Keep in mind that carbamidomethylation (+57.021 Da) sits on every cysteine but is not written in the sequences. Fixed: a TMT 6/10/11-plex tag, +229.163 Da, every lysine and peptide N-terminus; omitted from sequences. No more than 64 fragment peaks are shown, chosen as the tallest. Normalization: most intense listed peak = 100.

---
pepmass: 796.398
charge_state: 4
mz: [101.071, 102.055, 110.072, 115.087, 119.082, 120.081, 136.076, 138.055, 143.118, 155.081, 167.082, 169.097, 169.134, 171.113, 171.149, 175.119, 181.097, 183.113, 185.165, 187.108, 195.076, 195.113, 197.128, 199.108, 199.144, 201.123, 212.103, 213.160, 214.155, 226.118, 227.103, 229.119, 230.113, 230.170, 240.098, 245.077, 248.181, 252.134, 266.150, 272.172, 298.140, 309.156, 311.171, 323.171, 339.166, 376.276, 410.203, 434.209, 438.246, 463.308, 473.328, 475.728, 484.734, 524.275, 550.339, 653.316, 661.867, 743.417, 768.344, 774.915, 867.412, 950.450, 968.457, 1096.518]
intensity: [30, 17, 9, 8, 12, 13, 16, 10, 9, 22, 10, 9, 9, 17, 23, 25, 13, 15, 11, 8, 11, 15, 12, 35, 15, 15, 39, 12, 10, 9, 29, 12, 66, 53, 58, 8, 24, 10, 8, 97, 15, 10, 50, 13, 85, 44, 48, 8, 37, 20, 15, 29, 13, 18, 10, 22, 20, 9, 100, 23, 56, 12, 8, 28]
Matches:
1. YMEDVTQIVVEPEPTAEEKPS[Phospho]PR (98%)
Calculated mass: 3181.5660 Da
Bonds covered: 8 of 22
Protein match: Protein phosphatase 1D (PPM1D, O15297)
Measured neutral mass: 3181.563 Da
Order taken from the database: Y1-M2, I8-S21
Explained peaks: y1+ at 175.119 | y2+ at 272.172 | b2+ at 524.275 | b3+ at 653.316 | b4+ at 768.344 | b5+ at 867.412 | b6+ at 968.457 | b7+ at 1096.518 | y4-H3PO4+ at 438.246 | y10-H3PO4++ at 661.867 | y12-H3PO4++ at 774.915 | b6-H2O+ at 950.450 | Imm-Q at 101.071 | Imm-E at 102.055 | Imm-Y at 136.076 | whole tag at 230.170

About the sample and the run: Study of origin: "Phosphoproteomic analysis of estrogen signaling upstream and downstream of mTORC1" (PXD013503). The sample was obtained from Homo sapiens. The sample: strain: MCF-7; material: cells; mixed conditions: estrogen; estrogen plus rapamycin. Instrument = Q Exactive.